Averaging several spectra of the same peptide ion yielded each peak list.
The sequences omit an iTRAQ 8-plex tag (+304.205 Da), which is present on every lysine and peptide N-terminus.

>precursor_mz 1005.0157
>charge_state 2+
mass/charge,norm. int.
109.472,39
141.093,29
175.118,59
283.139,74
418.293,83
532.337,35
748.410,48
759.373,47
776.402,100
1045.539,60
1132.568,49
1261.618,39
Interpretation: LNTDESPATPGQYGVR
How sure: 90%
PTMs: only the fixed ones | Chemical formula: C79[13C]7H137N24[15N]O30 | Calculated mass: 2008.0168 Da | Species: Arabidopsis thaliana | Residues the ladder does not order: T3-D4, E5-S6, P7-A8, P10-V15
Marked peaks:
175.118: y1
283.139: int. PGQ
418.293: b1
532.337: b2
748.410: b4
759.373: y7-NH3
776.402: y7
1045.539: y10
1132.568: b8
1261.618: y12

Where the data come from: Taxonomy: Arabidopsis thaliana. Fragment ions were generated by HCD.